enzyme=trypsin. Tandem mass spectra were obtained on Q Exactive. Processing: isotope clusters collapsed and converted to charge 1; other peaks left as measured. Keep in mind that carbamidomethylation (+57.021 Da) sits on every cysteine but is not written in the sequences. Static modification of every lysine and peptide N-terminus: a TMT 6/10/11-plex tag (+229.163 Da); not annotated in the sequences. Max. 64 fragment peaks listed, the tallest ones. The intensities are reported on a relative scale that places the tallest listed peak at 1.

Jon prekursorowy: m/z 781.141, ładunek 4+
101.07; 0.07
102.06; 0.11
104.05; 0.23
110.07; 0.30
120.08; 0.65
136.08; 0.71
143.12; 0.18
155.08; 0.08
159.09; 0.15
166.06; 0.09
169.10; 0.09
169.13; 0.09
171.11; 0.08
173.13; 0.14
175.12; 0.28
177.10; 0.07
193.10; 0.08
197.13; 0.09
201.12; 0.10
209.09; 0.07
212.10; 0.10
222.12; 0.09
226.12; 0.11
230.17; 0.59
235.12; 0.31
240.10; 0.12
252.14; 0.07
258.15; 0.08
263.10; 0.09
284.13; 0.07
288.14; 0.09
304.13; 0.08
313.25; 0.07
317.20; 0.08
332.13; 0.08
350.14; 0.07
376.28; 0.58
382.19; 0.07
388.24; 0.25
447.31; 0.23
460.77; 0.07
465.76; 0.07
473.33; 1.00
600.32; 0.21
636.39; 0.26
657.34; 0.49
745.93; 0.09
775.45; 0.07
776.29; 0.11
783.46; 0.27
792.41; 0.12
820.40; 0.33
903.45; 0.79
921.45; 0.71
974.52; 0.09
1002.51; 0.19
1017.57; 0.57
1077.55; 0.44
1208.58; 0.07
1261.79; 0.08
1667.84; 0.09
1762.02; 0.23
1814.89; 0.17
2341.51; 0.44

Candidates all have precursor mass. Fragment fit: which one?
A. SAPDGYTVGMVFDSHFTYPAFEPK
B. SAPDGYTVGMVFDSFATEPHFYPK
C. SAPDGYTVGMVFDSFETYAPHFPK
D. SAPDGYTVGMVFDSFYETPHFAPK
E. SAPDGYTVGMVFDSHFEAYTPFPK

B, which is SAPDGYTVGMVFDSFATEPHFYPK. b and y ions matched: 12 for A, 16 for B, 12 for C, 12 for D and 12 for E.

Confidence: 99%
What each peak is: {"102.06": "Imm-E", "104.05": "Imm-M", "110.07": "Imm-H", "120.08": "Imm-F", "136.08": "Imm-Y", "169.10": "int(AP)", "173.13": "int(TV-28)", "201.12": "int(TV)", "230.17": "whole tag", "235.12": "int(PH)", "258.15": "int(TVG)", "263.10": "int(FD)", "288.14": "int(VGM)", "317.20": "b1", "332.13": "int(FDS-18)", "350.14": "int(FDS)", "376.28": "y1", "382.19": "int(PHF)", "388.24": "b2", "460.77": "y5^2", "473.33": "y2", "600.32": "b4", "636.39": "y3", "657.34": "b5", "783.46": "y4", "792.41": "a6", "820.40": "b6", "903.45": "b7-18", "921.45": "b7", "1002.51": "b8-18", "1017.57": "y6", "1077.55": "b9", "1208.58": "b10", "1667.84": "y12", "1814.89": "y13"}